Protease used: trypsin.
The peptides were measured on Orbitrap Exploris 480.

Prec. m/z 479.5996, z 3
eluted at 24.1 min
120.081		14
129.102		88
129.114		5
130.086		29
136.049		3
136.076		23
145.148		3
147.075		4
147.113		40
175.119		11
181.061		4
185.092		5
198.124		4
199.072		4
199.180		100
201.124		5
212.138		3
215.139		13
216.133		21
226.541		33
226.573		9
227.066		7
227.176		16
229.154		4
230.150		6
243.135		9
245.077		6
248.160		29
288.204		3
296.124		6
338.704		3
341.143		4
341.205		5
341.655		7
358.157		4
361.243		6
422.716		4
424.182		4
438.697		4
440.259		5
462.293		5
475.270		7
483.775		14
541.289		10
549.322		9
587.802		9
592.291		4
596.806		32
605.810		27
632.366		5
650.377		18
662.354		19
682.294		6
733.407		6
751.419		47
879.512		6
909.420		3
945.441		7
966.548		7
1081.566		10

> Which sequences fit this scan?
LIEDSKTTSTLTK
How sure: 0.99

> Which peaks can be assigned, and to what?
ion	m/z
y1	147.113
y2	248.160
y3	361.243
y4	462.293
y5	549.322
y6	650.377
y7	751.419
y8	879.512
y8^2+	440.259
y9	966.548
y9^2+	483.775
y10	1081.566
y10^2+	541.289
y11^2+	605.810
y12^2+	662.354
b2	227.176
y1-18	129.102
y1-17	130.086
y2-18	230.150
y6-18	632.366
y7-18	733.407
y9-17^2+	475.270
y11-18^2+	596.806
a2	199.180
internal SK-18	198.124
internal TL	215.139
internal SK	216.133
internal ED-18	227.066
internal IE	243.135
internal ED	245.077

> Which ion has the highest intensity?
That's a2 at m/z 199.180, in other words the first 2 residues (LI), charge 1+, minus CO.

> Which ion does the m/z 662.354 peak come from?
It is y12^2+ at m/z 662.354: the last 12 residues (IEDSKTTSTLTK), charge 2+.

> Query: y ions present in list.
y1, y2, y3, y4, y5, y6, y7, y8, y9, y10, y11 and y12.

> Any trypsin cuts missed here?
Missed after K6; count 1.